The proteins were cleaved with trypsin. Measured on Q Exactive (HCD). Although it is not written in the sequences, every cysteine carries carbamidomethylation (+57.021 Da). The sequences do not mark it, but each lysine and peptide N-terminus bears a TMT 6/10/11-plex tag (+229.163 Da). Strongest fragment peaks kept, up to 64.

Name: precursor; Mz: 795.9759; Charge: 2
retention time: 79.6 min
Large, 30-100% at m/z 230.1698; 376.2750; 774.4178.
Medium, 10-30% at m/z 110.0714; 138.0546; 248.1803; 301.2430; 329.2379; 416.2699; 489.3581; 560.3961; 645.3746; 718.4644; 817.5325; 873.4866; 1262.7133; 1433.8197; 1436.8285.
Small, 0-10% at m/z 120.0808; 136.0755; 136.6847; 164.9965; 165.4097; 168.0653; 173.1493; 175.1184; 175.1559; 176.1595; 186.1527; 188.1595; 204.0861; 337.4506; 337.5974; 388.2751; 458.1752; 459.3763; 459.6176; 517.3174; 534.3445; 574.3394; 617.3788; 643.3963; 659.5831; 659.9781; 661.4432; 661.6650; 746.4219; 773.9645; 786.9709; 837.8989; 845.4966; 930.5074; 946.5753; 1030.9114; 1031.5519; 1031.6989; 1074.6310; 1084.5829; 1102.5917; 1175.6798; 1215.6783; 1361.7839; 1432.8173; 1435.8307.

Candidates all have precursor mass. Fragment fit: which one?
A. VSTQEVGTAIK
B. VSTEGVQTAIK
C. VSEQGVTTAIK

A: VSTQEVGTAIK. Number of matched b and y ions: 20 for A, 14 for B and 12 for C.

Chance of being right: 0.99
Identified fragments: tag ion at 230.1698, y(1) at 376.2750, b(5) at 774.4178, b(1) at 329.2379, y(5) at 718.4644, a(1) at 301.2430, y(10) at 1262.7133, y(2) at 489.3581, y(6) at 817.5325, b(6) at 873.4866, b(2) at 416.2699, b(4) at 645.3746, y(3) at 560.3961, b(9) at 1102.5917, b(3) at 517.3174, b(8) at 1031.5519, y(7) at 946.5753, precursor-H2O^2 at 786.9709, b(10) at 1215.6783, a(5) at 746.4219, b(7) at 930.5074, y(4) at 661.4432, a(4) at 617.3788, b(9)-H2O at 1084.5829, y(9) at 1175.6798, y(8) at 1074.6310, a(6) at 845.4966, a(2) at 388.2751